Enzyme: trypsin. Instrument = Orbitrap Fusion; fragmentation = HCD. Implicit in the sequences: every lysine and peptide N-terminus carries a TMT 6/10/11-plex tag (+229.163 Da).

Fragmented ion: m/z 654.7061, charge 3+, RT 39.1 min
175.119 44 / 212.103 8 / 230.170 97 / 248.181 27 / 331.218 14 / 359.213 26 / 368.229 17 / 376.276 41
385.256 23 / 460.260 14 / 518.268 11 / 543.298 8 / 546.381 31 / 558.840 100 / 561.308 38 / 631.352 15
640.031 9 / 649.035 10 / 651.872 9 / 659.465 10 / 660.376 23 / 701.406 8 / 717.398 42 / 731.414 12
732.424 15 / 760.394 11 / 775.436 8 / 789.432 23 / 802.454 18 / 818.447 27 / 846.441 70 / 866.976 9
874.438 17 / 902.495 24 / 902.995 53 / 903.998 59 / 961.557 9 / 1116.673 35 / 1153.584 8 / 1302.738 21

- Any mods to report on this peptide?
  None to report.

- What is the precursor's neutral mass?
  Mass (neutral) 1961.096 Da, computed as (m/z − 1.00728) × 3.

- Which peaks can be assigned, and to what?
  175.119: y1 +R
385.256: y3 +PI
1116.673: y7
558.840: y7²⁺
1302.738: y9 +GE
651.872: y9²⁺
701.406: y10²⁺ +V
802.454: y12²⁺ +TT
359.213: b1 +E
460.260: b2 +T
561.308: b3 +T
660.376: b4 +V
717.398: b5 +G
846.441: b6 +E
789.432: b10²⁺
368.229: y3-NH3
543.298: b3-H2O
331.218: a1
818.447: a6
649.035: precursor-NH3³⁺
212.103: internal PN
732.424: internal PNYK
230.170: tag ion

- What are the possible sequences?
  ETTVGEPNYKPIR - firm, 99%

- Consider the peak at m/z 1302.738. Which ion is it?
  mz=1302.738; ion=y9; description=the last 9 residues (GEPNYKPIR), charge 1+